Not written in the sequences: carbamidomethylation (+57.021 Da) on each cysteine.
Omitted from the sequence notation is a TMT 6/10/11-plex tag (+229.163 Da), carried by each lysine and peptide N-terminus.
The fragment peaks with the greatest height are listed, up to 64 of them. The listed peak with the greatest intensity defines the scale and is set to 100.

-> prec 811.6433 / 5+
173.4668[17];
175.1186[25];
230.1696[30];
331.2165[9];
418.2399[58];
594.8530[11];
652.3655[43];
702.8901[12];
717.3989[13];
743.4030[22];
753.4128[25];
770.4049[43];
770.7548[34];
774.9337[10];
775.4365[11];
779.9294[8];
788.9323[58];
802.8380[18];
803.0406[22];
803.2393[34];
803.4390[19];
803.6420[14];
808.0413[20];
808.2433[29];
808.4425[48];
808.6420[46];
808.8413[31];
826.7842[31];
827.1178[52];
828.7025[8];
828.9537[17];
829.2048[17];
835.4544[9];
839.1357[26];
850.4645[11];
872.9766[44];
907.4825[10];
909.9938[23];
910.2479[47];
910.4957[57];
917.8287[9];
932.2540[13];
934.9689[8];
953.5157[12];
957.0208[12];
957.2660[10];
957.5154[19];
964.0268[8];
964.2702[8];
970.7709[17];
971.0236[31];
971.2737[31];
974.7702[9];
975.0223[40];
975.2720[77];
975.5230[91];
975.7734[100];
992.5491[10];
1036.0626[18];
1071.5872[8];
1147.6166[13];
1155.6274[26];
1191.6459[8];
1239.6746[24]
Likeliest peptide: TVSAENKDTTAPAPAASSKPNPFGGARPIDTAAR (confidence 90%)
Modifications: only the fixed ones
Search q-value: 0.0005
From protein: Translation initiation factor 4B-like protein (CTHT_0026950, G0S6U9)
Location: 315-348
Species: Chaetomium thermophilum
Neutral mass: 4053.180 Da
Stretches of unproven order: V2-E5, N6-K7, P12-A13, P14-A15, S18-K19, P20-R27, P28-D30, T31-A33
What each peak is: y1 = 175.1186 | y4 = 418.2399 | y7 = 743.4030 | y15^2 = 770.4049 | y19^2 = 1071.5872 | y21^2 = 1155.6274 | y21^3 = 770.7548 | y23^2 = 1239.6746 | y23^3 = 826.7842 | y24^3 = 850.4645 | y26^3 = 917.8287 | b1 = 331.2165 | b5 = 717.3989 | b7^2 = 594.8530 | b8^2 = 652.3655 | b9^2 = 702.8901 | b10^2 = 753.4128 | b11^2 = 788.9323 | b13^2 = 872.9766 | b15^2 = 957.0208 | b16^2 = 992.5491 | b17^2 = 1036.0626 | b19^3 = 839.1357 | y9-NH3 = 953.5157 | b11-H2O^2 = 779.9294 | prec-H2O^5 = 808.0413 | prec-NH3^5 = 808.2433 | tag ion = 230.1696 | prec-NH3^5 isotope = 808.4425 | prec-NH3^5 2nd isotope = 808.6420 | prec-NH3^5 3rd isotope = 808.8413 | y23^3 isotope = 827.1178 | b15^2 isotope = 957.5154

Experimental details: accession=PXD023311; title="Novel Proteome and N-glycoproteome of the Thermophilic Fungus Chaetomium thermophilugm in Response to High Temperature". Sampled organism(s): Thermochaetoides thermophila. Recorded for this sample: strain: CGMCC 3.17990; material: mycelium; medium: CCM medium; time: 3 days growth; temperature: 30, 50 and 55 °C mixed in one TMT set; fraction: 16. The sample was digested using trypsin. These are HCD spectra acquired on Q Exactive Plus.